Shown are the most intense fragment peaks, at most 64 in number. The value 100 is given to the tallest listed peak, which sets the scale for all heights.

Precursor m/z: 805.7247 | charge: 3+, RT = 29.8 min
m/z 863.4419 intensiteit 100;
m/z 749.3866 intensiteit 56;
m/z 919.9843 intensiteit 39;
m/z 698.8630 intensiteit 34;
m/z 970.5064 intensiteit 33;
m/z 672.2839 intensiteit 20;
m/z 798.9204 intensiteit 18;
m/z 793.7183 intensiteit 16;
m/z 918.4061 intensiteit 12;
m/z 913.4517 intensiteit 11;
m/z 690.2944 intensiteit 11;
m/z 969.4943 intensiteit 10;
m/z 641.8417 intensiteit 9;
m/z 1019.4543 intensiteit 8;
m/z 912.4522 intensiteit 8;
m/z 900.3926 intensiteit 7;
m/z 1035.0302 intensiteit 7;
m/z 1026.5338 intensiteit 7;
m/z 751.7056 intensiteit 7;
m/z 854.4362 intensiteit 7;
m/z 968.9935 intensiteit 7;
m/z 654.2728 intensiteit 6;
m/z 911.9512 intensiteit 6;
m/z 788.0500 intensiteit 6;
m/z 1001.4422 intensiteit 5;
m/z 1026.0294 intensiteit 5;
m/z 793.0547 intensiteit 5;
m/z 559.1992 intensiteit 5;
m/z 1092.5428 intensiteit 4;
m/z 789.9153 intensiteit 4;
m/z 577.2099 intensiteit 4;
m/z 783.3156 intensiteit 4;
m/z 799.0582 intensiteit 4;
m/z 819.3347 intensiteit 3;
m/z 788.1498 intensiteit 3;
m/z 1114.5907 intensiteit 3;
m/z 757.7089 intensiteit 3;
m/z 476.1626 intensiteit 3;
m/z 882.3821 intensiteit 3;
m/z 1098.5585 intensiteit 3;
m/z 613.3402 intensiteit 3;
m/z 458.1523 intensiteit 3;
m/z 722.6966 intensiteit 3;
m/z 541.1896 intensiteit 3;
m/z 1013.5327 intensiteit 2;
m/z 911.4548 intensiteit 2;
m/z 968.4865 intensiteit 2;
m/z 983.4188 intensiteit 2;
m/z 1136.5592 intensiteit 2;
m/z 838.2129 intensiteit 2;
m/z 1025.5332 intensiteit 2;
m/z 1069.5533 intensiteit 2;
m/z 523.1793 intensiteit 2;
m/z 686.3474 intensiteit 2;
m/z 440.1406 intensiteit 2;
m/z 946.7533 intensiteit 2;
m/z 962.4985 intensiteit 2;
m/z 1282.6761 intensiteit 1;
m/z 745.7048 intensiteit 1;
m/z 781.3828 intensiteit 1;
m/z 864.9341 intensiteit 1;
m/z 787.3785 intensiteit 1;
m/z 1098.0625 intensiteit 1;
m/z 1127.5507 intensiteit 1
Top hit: GSSDETIEVTNPATGETLSHITR
Confidence: 0.99
Modified residues: none | Molecular formula: C99H163N29O41 | Calculated mass: 2414.1561 Da | Bonds covered: 13 of 22 | Protein match: Putative aldehyde dehydrogenase AldA (aldA, Q99X54) | Taxon: Staphylococcus aureus | Measured neutral mass: 2414.152 Da | Stretches of unproven order: G1-S2, P12-A13, G15-L18, S19-R23
Ion assignments:
458.1523,b5-H2O
476.1626,b5
559.1992,b6-H2O
577.2099,b6
613.3402,y5
641.8417,y12^2
672.2839,b7-H2O
690.2944,b7
698.8630,y13^2
749.3866,y14^2
757.7089,y21^3
789.9153,y15-H2O^2
798.9204,y15^2
819.3347,b8
854.4362,y16-H2O^2
863.4419,y16^2
900.3926,b9-H2O
918.4061,b9
919.9843,y17^2
970.5064,y18^2
1001.4422,b10-H2O
1013.5327,y9
1019.4543,b10
1026.0294,y19-H2O^2
1026.5338,y19-H2O^2 isotope
1035.0302,y19^2
1092.5428,y20^2
1114.5907,y10
1127.5507,y21-NH3^2
1282.6761,y12

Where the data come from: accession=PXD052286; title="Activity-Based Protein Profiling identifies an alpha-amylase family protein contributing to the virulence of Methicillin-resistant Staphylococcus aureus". The sample was sourced from Staphylococcus aureus. Conditions of this sample: strain: USA300 JE2; material: cells; medium: tryptic soy agar with 100 mM MgCl2; time: 24 h growth; extract: streptavidin enrichment of probe-labelled proteins. Enzymatic digestion was performed using trypsin. Tandem mass spectra were obtained on LTQ Orbitrap by means of CID fragmentation.